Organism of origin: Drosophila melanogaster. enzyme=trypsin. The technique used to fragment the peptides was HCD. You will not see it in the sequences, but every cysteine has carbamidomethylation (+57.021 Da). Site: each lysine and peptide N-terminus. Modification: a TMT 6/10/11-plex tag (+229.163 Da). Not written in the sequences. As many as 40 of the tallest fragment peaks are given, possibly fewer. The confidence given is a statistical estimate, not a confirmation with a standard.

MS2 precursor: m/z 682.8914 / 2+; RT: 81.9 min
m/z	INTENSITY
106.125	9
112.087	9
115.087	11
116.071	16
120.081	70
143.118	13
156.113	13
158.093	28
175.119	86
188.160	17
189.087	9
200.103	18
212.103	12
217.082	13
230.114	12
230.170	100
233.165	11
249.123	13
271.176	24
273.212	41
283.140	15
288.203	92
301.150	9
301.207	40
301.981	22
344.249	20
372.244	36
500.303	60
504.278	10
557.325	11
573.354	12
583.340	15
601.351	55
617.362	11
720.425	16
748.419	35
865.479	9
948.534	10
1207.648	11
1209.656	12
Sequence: AAQTFLSEIR - 0.99
PTMs: only the fixed ones; Molecular formula: C58[13C]4H102N15[15N]O18; Calculated monoisotopic mass: 1363.7663 Da; Error: +1.5 ppm; Order taken from the database: none
Annotated peaks:
y1	175.12
y2	288.20
y4	504.28
y5	617.36
y7	865.48
b1	301.21
b2	372.24
b3	500.30
b4	601.35
b5	748.42
b7	948.53
y1-NH3	158.09
y2-NH3	271.18
b4-H2O	583.34
a1	273.21
a2	344.25
a4	573.35
a5	720.43
internal-SE-CO	189.09
internal-AQ	200.10
internal-QT-H2O	212.10
internal-SE	217.08
internal-QT	230.11
internal-TF	249.12
internal-AQT-H2O	283.14
internal-AQT	301.15
imm(R-NH3)	112.09
imm(F)	120.08
tag ion	230.17